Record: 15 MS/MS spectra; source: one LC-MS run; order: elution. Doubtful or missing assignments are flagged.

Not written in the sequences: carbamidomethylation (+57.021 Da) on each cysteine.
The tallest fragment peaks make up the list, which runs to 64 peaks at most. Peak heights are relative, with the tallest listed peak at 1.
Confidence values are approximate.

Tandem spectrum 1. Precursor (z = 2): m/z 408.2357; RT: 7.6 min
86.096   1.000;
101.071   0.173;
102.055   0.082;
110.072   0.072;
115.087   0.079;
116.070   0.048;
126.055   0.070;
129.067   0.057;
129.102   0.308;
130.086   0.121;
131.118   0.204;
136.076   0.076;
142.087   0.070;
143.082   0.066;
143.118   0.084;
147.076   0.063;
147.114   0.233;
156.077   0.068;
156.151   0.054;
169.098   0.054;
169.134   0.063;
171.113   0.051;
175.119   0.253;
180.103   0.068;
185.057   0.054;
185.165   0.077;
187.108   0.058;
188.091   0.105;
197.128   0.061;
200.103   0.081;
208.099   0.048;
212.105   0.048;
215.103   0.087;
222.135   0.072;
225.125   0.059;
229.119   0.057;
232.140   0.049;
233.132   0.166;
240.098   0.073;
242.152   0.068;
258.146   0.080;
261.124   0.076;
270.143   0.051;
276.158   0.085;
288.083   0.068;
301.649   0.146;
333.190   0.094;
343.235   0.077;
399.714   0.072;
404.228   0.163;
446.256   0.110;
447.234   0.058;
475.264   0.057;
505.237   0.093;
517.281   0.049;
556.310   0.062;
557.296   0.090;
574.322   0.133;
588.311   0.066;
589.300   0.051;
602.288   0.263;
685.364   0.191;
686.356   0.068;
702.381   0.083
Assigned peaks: Imm-L/I = 86.10, Imm-Q = 101.07, Imm-E = 102.06, y1-18 = 129.10, y1-17 = 130.09, y1 = 147.11, b2-17 = 225.13, b2 = 242.15, y2-18 = 258.15, y2 = 276.16, y4 = 446.26, y5-18 = 556.31, y5-17 = 557.30, y5 = 574.32, y6-17 = 685.36, y6 = 702.38
Top hit: LQQAVEK [0.90]
Modifications: none
Calculated monoisotopic mass: 814.4549 Da
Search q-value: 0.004
Stretches of unproven order: A4-V5

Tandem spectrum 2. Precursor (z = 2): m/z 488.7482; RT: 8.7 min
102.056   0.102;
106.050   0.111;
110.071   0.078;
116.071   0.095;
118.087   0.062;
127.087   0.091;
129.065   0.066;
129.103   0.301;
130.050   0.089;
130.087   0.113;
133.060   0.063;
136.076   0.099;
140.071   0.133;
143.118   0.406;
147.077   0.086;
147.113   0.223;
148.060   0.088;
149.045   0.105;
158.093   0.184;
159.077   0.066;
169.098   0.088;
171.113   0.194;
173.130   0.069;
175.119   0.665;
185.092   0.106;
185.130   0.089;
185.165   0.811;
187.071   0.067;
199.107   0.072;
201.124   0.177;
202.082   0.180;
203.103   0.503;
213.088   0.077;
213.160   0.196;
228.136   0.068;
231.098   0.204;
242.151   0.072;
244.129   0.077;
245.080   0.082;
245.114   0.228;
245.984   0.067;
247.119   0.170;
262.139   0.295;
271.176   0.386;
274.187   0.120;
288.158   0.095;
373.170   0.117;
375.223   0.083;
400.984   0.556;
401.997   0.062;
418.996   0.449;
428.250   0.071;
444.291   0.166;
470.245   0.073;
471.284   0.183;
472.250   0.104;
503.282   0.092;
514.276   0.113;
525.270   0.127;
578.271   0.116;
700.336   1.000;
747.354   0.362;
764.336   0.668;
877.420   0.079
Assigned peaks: Imm-E = 102.06, y1-17 = 158.09, y1 = 175.12, a2 = 185.17, b2 = 213.16, y4-64 = 514.28, y4 = 578.27, y6-64 = 700.34, y6 = 764.34, y7 = 877.42
Top hit: VIGEQQM(ox)R [0.60]

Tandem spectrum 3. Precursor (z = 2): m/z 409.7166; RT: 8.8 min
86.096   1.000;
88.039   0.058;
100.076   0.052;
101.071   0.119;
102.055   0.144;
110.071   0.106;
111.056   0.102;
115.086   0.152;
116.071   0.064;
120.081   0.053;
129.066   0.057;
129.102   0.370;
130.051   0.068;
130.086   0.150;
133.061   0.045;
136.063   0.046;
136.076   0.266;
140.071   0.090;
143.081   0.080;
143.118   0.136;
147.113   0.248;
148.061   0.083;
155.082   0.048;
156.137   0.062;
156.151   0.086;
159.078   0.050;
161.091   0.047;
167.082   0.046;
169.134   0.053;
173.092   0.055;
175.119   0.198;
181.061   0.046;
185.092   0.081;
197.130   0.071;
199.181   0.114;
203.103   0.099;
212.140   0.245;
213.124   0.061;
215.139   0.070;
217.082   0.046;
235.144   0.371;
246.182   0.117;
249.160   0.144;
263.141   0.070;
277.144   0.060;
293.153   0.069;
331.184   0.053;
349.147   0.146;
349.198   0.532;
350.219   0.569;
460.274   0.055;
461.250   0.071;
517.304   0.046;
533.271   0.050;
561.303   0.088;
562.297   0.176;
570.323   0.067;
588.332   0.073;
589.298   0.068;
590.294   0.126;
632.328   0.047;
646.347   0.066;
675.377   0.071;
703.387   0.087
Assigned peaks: Imm-D = 88.04, Imm-Q = 101.07, a1 = 102.06, y1-18 = 129.10, y1-17 = 130.09, y1 = 147.11, a2 = 203.10, y2 = 246.18, y4 = 460.27, y5-18 = 570.32, y5 = 588.33
Top hit: ETQVDVK [0.80]

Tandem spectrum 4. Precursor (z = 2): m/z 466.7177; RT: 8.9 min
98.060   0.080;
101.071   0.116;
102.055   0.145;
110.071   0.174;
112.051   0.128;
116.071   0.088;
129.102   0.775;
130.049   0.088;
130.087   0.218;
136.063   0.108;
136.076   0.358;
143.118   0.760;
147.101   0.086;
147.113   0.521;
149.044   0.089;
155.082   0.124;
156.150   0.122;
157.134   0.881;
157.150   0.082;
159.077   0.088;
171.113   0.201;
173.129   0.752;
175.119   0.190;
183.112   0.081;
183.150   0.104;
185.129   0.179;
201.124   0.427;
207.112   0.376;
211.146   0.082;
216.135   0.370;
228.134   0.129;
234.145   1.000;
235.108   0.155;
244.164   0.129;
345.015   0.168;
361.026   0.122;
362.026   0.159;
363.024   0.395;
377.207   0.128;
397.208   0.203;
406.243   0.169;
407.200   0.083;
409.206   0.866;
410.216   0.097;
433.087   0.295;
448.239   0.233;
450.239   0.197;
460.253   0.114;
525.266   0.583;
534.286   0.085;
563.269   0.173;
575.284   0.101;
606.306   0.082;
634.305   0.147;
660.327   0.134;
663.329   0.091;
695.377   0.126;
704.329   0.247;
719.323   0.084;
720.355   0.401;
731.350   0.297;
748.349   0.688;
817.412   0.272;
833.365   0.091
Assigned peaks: Imm-E = 102.06, y1 = 175.12, a2 = 201.12, y4 = 460.25, y5 = 575.28, y6 = 704.33, y7 = 833.37
Top hit: VEEDGEVR [0.85]
Modifications: none
Calculated monoisotopic mass: 931.4247 Da
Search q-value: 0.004
Stretches of unproven order: G5-V7

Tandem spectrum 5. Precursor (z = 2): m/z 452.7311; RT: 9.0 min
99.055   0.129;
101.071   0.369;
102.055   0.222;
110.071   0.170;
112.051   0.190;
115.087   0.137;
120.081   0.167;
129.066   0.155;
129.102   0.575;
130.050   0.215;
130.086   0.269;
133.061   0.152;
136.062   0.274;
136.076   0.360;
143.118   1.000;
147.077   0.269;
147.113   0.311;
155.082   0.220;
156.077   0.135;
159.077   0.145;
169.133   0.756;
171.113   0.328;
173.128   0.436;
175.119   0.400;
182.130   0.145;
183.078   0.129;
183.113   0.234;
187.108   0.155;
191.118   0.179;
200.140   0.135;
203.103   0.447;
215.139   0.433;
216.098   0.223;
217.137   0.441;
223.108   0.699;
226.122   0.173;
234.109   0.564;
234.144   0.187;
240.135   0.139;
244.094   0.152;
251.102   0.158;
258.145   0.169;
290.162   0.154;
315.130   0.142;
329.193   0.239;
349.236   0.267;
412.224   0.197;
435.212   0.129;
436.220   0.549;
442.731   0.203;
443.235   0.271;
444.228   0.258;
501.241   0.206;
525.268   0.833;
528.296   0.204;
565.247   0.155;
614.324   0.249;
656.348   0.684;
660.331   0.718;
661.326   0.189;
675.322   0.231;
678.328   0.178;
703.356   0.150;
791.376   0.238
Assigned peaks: Imm-Q = 101.07, Imm-E = 102.06, y1-18 = 129.10, y1-17 = 130.09, y1 = 147.11, a2 = 217.14, y2-17 = 258.15, y6 = 660.33, y7 = 791.38
Top hit: LMNEAAQK [0.90]
Modifications: none
Calculated monoisotopic mass: 903.4484 Da
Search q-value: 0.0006
Stretches of unproven order: N3-Q7

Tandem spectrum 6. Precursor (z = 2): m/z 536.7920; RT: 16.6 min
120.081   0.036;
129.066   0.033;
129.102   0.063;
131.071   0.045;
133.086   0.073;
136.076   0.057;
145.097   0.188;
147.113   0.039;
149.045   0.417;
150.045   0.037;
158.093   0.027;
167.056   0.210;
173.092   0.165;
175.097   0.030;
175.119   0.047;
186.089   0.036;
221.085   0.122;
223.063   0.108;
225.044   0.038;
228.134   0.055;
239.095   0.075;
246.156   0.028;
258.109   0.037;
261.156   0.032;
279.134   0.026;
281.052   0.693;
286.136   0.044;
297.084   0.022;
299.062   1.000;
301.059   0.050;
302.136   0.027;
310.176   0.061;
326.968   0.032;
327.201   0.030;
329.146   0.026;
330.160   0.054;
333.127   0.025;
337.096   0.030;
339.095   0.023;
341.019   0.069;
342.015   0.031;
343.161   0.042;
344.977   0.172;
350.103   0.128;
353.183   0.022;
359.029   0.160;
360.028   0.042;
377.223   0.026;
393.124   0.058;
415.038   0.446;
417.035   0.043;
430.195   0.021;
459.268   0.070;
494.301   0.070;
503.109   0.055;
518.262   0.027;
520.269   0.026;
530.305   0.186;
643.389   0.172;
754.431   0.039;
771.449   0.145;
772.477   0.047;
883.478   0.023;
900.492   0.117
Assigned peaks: a2 = 145.10, y1-17 = 158.09, b2 = 173.09, y1 = 175.12, y2 = 246.16, b3 = 302.14, b4 = 430.20, y4 = 459.27, y5 = 530.31, y6 = 643.39, y7 = 771.45, y8 = 900.49
Top hit: TAEQLANVAR [0.99]
Modifications: none
Calculated monoisotopic mass: 1071.5673 Da
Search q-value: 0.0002
Stretches of unproven order: T1-A2, N7-V8

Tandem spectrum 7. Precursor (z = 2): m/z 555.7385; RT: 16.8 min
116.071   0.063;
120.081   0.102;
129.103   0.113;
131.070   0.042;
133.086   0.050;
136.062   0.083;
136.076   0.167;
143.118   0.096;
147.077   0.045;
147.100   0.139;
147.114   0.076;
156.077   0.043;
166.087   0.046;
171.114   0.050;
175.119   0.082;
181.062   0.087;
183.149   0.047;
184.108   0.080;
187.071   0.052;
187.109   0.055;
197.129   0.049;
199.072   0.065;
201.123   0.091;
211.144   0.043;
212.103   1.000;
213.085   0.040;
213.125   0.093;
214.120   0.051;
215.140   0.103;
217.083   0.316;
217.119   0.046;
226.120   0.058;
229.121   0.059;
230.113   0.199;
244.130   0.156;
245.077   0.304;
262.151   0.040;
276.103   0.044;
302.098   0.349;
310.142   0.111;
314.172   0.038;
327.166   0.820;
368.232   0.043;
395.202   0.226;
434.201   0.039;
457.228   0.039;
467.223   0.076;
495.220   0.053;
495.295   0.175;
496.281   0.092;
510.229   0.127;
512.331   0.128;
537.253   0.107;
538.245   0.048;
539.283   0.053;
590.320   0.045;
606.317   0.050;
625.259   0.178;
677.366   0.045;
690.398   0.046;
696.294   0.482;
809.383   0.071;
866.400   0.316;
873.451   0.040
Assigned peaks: Imm-Y = 136.08, y1 = 175.12, a2 = 217.08, b2 = 245.08, b3 = 302.10, y3 = 395.20, y4 = 510.23, y5 = 625.26, y6 = 696.29, y7 = 809.38, y8 = 866.40
Top hit: DEGLADDGYR [0.99]
Modifications: none
Calculated monoisotopic mass: 1109.4625 Da
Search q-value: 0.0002
Stretches of unproven order: D1-E2, G8-Y9

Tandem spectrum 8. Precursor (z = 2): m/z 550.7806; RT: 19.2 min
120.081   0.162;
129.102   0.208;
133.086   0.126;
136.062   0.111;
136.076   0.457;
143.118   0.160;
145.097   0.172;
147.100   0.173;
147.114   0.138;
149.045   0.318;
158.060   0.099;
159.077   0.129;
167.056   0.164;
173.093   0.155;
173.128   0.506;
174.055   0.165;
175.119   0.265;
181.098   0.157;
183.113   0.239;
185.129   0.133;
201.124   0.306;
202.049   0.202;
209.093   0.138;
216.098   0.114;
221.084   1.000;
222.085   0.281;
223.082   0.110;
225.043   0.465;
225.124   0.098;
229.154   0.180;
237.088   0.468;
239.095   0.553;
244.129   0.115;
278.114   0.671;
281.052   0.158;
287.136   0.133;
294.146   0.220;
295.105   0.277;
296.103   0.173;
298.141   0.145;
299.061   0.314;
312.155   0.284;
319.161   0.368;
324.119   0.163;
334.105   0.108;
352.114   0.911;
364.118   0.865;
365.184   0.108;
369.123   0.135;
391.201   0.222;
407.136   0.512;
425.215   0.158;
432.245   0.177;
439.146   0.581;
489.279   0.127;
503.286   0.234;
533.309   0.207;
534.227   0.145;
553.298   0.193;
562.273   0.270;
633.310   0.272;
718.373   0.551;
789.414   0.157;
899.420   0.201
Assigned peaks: y1-18 = 129.10, y1 = 147.11, a2 = 183.11, y2-18 = 244.13, b3-18 = 294.15, b3 = 312.16, y3 = 319.16, b4-18 = 365.18, y4 = 432.25, y5 = 503.29, y7 = 718.37, y8 = 789.41
Top hit: (pyro)-QVTASQAIGDK [0.99]
Modifications: cyclisation to pyroglutamate on the N-terminus
Calculated monoisotopic mass: 1099.5510 Da
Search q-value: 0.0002
Stretches of unproven order: Q1-T3, S5-Q6, G9-D10

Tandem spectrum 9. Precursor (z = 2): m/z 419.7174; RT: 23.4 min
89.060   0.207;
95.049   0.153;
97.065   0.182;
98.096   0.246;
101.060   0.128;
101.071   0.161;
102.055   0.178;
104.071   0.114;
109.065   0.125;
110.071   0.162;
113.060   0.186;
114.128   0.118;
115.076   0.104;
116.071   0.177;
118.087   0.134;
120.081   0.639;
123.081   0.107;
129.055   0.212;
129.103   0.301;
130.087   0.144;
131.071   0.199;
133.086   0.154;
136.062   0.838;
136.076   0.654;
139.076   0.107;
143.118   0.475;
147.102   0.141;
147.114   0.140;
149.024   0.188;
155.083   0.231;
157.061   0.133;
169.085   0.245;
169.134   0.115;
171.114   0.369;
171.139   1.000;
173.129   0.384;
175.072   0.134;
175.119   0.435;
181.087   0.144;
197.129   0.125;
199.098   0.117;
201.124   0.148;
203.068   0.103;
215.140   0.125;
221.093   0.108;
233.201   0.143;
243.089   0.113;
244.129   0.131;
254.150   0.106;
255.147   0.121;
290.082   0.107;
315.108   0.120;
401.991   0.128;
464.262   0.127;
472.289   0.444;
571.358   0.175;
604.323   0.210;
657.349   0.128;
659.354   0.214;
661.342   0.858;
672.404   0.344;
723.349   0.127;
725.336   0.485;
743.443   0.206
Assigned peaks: y1-18 = 129.10, y1-17 = 130.09, a2 = 143.12, y1 = 147.11, b2 = 171.11, y5-64 = 604.32, y6-64 = 661.34, y6 = 725.34
Top hit: LGSM(ox)MRK [0.20]; alternatively LGSMM(ox)RK [0.10]
The site of the modification is ambiguous.

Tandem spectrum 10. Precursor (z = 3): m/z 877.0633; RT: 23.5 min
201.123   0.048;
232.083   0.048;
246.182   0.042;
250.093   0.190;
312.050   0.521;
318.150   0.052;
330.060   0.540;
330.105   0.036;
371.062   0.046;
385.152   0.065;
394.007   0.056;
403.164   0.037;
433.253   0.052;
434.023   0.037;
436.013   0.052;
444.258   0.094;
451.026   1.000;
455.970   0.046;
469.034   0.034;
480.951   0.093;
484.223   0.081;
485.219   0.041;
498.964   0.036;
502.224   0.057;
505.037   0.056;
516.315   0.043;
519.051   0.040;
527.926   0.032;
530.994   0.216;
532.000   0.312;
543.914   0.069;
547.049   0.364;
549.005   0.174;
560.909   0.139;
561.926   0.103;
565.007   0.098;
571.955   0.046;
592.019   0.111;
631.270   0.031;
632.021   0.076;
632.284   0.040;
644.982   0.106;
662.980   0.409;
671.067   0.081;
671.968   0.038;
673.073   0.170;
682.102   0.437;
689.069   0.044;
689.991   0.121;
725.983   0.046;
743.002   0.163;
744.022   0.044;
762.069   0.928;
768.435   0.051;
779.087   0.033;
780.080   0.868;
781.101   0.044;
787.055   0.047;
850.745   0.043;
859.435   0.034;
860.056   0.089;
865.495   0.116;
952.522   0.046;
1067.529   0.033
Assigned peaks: a2 = 201.12, y8^2 = 433.25, y4 = 444.26, y7 = 768.44, y8 = 865.50, y9 = 952.52, y10 = 1067.53
Top hit: DLGEVSGESCQASNQDSPPNIPTAR [0.60]

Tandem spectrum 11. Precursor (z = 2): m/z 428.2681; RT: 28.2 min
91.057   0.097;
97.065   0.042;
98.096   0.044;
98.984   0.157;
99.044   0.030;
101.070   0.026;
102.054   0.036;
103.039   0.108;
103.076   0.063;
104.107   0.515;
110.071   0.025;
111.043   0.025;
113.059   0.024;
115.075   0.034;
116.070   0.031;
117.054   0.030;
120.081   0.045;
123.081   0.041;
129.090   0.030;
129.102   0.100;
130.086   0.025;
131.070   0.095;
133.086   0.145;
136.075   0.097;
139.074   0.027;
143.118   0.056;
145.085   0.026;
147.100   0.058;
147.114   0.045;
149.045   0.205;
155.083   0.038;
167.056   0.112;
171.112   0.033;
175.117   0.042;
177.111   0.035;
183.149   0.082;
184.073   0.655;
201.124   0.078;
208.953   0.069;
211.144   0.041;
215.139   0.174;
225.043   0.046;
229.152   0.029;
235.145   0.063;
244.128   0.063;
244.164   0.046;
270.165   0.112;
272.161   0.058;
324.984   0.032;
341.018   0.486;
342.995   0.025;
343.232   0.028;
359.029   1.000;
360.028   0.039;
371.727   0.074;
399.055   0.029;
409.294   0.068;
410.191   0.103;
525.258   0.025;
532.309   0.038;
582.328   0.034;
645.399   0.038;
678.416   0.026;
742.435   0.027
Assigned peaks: Imm-Q = 101.07, y1-18 = 129.10, y1-17 = 130.09, y1 = 147.11, a2 = 183.15, b2 = 211.14, y7^2 = 371.73, y5 = 532.31, y6 = 645.40, y7 = 742.44
Top hit: IPLLQSGK [0.90]
Modifications: none
Calculated monoisotopic mass: 854.5226 Da
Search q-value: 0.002
Stretches of unproven order: L4-G7

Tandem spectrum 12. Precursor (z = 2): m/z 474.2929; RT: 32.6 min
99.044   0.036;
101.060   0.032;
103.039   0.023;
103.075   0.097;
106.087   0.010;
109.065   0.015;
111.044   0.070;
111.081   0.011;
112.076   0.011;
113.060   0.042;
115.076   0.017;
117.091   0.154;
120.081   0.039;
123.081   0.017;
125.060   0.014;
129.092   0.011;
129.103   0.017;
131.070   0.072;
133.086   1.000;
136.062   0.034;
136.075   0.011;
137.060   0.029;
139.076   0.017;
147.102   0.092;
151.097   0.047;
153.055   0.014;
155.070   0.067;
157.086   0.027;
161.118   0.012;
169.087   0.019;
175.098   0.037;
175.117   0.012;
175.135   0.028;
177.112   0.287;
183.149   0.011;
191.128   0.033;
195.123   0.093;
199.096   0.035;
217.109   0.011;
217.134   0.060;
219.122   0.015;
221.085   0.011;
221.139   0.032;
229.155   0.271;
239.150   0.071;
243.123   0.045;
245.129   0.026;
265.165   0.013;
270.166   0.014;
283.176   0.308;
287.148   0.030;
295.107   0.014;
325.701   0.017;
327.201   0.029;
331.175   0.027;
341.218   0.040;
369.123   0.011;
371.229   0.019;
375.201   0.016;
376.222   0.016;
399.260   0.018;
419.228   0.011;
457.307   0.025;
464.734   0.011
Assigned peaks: no ion series assigned
Top hit: no peptide assigned

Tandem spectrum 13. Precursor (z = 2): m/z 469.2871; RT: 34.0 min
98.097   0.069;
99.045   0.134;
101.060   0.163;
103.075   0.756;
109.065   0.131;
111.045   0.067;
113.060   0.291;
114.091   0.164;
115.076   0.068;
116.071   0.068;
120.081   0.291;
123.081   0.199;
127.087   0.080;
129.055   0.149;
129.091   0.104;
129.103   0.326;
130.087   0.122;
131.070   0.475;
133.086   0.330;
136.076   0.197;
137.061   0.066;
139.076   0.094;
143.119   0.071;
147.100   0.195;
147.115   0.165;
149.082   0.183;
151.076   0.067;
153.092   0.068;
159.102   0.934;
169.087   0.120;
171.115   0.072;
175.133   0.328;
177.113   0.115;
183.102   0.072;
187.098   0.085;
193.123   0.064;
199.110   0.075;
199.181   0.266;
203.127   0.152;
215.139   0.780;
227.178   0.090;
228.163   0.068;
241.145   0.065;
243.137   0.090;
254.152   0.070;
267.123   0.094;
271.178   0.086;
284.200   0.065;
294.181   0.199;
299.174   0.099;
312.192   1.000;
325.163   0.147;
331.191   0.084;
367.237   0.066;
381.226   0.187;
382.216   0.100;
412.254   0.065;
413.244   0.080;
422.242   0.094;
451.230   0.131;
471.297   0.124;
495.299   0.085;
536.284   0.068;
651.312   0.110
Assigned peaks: a2 = 199.18, y2 = 215.14, b2 = 227.18, b3 = 284.20, y3-18 = 294.18, int LGAG = 299.17, y3 = 312.19, b5 = 412.25, y4 = 413.24
Top hit: LLGAGITPPV [0.90]
Modifications: none
Calculated monoisotopic mass: 936.5644 Da
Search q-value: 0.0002
Stretches of unproven order: A4-G5, P9-V10

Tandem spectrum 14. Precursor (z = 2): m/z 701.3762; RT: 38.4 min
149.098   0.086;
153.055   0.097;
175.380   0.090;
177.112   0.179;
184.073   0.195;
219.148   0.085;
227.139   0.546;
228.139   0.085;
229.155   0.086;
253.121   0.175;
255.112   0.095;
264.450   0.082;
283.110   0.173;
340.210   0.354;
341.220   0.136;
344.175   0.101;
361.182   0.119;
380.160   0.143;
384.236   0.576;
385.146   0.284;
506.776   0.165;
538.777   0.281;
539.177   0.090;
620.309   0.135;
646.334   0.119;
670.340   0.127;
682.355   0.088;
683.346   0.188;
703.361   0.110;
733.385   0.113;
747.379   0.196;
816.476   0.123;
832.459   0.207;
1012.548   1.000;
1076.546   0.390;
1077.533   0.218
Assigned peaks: b2 = 227.14, y9-64^2 = 506.78, y9^2 = 538.78, y5 = 620.31, y6 = 733.39, y7 = 832.46, y9-64 = 1012.55, y9 = 1076.55
Top hit: (ac)-ALVPM(ox)VIEQTSR [0.90]
Modifications: acetylation on the N-terminus and oxidation on M5
Calculated monoisotopic mass: 1400.7334 Da
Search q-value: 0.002
Protein's organism: Escherichia coli
Stretches of unproven order: A1-L2, P4-M5, E8-R12

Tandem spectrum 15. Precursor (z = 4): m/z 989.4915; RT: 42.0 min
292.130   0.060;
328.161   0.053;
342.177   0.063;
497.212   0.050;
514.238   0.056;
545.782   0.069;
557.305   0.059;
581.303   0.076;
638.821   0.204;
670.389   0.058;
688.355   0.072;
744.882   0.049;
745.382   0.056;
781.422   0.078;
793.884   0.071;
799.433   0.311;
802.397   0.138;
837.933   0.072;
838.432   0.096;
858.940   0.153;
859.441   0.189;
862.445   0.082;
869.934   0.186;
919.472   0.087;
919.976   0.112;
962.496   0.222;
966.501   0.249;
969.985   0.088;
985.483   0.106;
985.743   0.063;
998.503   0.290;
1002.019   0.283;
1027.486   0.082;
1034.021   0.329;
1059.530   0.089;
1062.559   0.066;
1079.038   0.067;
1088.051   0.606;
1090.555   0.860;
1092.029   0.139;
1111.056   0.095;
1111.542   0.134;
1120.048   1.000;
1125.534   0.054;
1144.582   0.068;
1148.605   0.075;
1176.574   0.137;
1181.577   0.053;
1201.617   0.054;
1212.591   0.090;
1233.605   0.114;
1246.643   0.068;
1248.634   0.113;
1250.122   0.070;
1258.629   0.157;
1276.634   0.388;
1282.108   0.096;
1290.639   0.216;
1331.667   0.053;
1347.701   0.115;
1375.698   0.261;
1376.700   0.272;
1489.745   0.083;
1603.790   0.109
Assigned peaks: int YQ = 292.13, int VNN = 328.16, int NNI = 342.18, int WVNN = 514.24, b9^2 = 545.78, b5 = 557.31, y5 = 581.30, b10^2 = 638.82, b6 = 670.39, b11^2 = 688.36, b12^2 = 745.38, y7 = 781.42, b13-17^2 = 793.88, b7 = 799.43, b13^2 = 802.40, y16-64^2 = 837.93, y16-64^2 M+1 = 838.43, b14^2 = 858.94, b14^2 M+1 = 859.44, y16^2 = 869.93, y17^2 = 919.47, y17^2 M+1 = 919.98, b8 = 962.50, y19-64^2 = 966.50, y18^2 = 969.99, y19^2 = 998.50, y20-64^2 = 1002.02, y20^2 = 1034.02, a9 = 1062.56, y22-64^2 = 1088.05, b9 = 1090.56, y22^2 = 1120.05, y11-64 = 1148.61, y24-64^2 = 1201.62, y24^2 = 1233.61, a10 = 1248.63, b10-18 = 1258.63, b10 = 1276.63, y25-17^2 = 1282.11, y25^2 = 1290.64, a11 = 1347.70, b11 = 1375.70, b11 M+1 = 1376.70, b12 = 1489.75, b13 = 1603.79
Top hit: DIATRLEYQWVNNIGDAGTVGTRPDNGM(ox)LSLGVSYR [0.99]
Modifications: oxidation on M28
Calculated monoisotopic mass: 3953.9330 Da
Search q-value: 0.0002
Stretches of unproven order: D1-R5, G15-D16, G21-L29, S30-L31, G32-R36

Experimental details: Digestion protease: trypsin. For these measurements the instrument was Orbitrap Exploris 240 and fragmentation was done by HCD.